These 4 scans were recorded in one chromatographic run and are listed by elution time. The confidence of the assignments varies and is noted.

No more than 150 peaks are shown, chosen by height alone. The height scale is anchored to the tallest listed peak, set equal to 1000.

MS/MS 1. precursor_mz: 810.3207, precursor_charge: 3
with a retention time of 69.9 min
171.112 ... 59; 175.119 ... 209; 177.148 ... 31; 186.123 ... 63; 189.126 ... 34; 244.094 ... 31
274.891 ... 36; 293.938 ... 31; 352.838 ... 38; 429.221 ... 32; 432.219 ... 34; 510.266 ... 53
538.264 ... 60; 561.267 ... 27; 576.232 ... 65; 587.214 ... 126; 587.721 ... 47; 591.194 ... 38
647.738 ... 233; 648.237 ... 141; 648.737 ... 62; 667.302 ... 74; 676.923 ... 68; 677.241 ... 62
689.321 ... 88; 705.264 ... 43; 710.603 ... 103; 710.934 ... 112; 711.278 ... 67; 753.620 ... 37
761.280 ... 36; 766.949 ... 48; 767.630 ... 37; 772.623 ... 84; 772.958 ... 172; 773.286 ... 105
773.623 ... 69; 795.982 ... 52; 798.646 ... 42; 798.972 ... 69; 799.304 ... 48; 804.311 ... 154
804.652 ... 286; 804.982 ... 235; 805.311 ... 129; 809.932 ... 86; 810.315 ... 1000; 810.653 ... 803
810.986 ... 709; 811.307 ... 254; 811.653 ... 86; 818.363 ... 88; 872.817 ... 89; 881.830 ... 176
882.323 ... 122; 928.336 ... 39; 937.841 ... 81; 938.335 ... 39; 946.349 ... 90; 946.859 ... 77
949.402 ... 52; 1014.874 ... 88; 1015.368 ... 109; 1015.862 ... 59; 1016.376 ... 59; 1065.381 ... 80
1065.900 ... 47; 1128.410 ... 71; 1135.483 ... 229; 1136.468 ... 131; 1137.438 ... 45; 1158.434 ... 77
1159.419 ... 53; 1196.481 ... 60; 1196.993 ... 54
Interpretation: IGETHEGASQMDWMEQEQER with a calcium ion in place of two protons (+37.947 Da); the site is not settled, good, 90%
Ion assignments: 171.112: b2, 175.119: y1, 432.219: y3, 510.266: a5, 538.264: b5, 561.267: y4, 647.738: b12^2, 648.237: b12^2 13C, 648.737: b12^2 13C2, 667.302: b6, 689.321: y5, 710.603: y17^3, 710.934: y17^3 13C, 753.620: y18^3, 772.623: y19^3, 772.958: y19^3 13C, 773.286: y19^3 13C2, 773.623: y19^3 13C3, 804.311: prec-H2O^3, 804.652: prec-NH3^3, 804.982: prec-NH3^3 13C, 805.311: prec-NH3^3 13C2, 810.315: prec^3, 810.653: prec^3 13C, 810.986: prec^3 13C2, 818.363: y6, 872.817: y14-H2O^2, 881.830: y14^2, 937.841: y15-NH3^2, 938.335: y15-NH3^2 13C, 946.349: y15^2, 946.859: y15^2 13C, 949.402: y7, 1014.874: y16^2, 1015.368: y16^2 13C, 1015.862: y16^2 13C2, 1135.483: y8, 1158.434: y19^2

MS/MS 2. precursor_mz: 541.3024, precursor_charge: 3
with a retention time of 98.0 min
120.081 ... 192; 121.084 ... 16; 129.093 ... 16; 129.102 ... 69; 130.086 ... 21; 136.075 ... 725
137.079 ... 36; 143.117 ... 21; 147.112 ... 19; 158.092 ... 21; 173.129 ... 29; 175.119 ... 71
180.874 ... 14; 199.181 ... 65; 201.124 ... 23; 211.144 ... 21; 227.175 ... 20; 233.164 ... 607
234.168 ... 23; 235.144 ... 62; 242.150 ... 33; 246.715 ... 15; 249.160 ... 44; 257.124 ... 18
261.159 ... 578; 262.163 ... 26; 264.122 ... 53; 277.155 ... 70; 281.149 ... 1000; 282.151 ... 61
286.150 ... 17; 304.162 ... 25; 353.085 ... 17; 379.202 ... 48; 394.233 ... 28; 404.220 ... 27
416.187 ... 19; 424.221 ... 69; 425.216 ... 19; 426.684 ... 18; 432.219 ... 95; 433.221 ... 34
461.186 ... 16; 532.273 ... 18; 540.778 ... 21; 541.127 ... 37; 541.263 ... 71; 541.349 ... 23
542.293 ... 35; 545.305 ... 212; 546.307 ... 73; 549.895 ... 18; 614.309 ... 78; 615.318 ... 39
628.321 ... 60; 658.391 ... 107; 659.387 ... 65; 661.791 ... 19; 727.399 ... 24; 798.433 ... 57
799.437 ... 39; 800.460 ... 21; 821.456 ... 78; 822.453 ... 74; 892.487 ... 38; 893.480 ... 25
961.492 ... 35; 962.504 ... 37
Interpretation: KDLQEIAYILQER at M+3, firm, 99%
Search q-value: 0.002
Ion assignments: 136.075: immonium Y, 137.079: immonium Y 13C, 158.092: y1-NH3, 175.119: y1, 286.150: y2-H2O, 304.162: y2, 432.219: y3, 433.221: y3 13C, 545.305: y4, 546.307: y4 13C, 614.309: b5, 615.318: b5 13C, 658.391: y5, 727.399: b6, 798.433: b7, 799.437: b7 13C, 821.456: y6, 822.453: y6 13C, 892.487: y7, 961.492: b8, 962.504: b8 13C

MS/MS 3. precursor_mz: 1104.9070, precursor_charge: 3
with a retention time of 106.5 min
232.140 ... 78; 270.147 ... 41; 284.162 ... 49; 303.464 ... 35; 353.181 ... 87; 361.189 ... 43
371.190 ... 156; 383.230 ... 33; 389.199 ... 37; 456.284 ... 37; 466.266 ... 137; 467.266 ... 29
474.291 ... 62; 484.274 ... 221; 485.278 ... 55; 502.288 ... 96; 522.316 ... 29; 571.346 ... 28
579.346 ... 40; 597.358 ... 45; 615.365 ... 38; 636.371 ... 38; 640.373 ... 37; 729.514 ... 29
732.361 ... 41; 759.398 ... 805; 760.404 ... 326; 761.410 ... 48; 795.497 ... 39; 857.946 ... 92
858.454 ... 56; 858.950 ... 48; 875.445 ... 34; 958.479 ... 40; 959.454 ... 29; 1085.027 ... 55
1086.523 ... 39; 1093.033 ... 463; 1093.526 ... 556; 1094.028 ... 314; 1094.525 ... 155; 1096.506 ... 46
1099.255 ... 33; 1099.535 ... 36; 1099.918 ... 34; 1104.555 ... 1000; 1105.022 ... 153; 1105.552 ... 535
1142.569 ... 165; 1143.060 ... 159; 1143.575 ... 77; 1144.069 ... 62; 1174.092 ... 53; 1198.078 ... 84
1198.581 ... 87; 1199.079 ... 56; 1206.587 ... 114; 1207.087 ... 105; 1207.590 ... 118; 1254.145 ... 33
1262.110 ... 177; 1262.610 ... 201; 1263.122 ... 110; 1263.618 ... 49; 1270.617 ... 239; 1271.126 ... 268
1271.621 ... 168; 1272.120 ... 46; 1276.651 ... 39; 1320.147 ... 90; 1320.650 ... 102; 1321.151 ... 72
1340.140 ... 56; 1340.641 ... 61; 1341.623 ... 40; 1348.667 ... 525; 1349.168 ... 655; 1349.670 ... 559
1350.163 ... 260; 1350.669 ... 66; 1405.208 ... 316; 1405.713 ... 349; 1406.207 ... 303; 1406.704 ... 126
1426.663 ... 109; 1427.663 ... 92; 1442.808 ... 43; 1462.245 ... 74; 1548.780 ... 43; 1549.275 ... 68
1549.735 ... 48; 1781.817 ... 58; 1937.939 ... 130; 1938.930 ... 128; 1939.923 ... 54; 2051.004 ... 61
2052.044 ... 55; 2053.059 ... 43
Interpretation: TLSSIIGVQQVPEEDTHRYGIIDPLTSEGR at M+2, good, 90%
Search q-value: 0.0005
Ion assignments: 232.140: y2, 284.162: b3-H2O, 361.189: y3, 371.190: b4-H2O, 389.199: b4, 474.291: a5, 484.274: b5-H2O, 485.278: b5-H2O 13C, 502.288: b5, 597.358: b6-H2O, 615.365: b6, 759.398: y7, 760.404: y7 13C, 761.410: y7 13C2, 857.946: y15^2, 858.454: y15^2 13C, 858.950: y15^2 13C2, 1093.033: y19^2, 1093.526: y19^2 13C, 1094.028: y19^2 13C2, 1094.525: y19^2 13C3, 1142.569: y20^2, 1198.078: y21-NH3^2, 1198.581: y21-NH3^2 13C, 1199.079: y21-NH3^2 13C2, 1206.587: y21^2, 1207.087: y21^2 13C, 1207.590: y21^2 13C2, 1262.110: y22-NH3^2, 1262.610: y22-NH3^2 13C, 1263.122: y22-NH3^2 13C2, 1263.618: y22-NH3^2 13C3, 1270.617: y22^2, 1271.126: y22^2 13C, 1271.621: y22^2 13C2, 1272.120: y22^2 13C3, 1276.651: b23^2, 1320.147: y23^2, 1320.650: y23^2 13C, 1321.151: y23^2 13C2, 1340.140: y24-NH3^2, 1340.641: y24-NH3^2 13C, 1348.667: y24^2, 1349.168: y24^2 13C, 1349.670: y24^2 13C2, 1350.163: y24^2 13C3, 1405.208: y25^2, 1405.713: y25^2 13C, 1406.207: y25^2 13C2, 1406.704: y25^2 13C3, 1548.780: y28^2, 1549.275: y28^2 13C

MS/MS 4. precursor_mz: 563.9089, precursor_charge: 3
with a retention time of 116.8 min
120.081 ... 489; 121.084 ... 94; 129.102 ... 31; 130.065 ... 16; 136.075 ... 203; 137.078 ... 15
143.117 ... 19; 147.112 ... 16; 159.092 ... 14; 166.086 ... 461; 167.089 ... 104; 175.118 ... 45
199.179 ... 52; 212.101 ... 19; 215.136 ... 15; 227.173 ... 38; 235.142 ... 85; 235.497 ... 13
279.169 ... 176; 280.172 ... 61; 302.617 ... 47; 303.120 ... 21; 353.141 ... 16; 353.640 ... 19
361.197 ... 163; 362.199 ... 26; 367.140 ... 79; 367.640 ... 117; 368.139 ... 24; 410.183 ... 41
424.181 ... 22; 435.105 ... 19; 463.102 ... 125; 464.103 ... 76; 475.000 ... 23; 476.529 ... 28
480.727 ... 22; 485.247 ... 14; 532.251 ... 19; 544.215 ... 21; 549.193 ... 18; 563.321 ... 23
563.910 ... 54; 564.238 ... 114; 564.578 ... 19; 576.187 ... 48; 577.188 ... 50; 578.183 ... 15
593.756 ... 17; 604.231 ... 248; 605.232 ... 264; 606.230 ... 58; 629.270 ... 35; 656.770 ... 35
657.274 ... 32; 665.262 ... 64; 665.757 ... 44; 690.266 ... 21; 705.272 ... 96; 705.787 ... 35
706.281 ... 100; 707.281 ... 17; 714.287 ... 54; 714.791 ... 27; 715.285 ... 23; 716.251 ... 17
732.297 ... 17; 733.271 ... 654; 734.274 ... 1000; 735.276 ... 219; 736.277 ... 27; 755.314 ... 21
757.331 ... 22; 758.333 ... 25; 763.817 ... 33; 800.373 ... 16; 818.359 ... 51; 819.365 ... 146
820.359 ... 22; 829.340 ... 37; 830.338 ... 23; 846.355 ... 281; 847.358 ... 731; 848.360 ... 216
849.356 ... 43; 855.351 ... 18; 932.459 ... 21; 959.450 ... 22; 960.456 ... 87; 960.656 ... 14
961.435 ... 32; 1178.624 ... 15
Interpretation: no reliable match

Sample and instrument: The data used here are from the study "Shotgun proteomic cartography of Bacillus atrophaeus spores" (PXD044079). The sample is from Bacillus atrophaeus ATCC 9372. Recorded for this sample: strain: ATCC 9372; material: spores; extract: SDS-PAGE single band, trypsin digest. Digestion protease: trypsin. The instrument used was Q Exactive HF.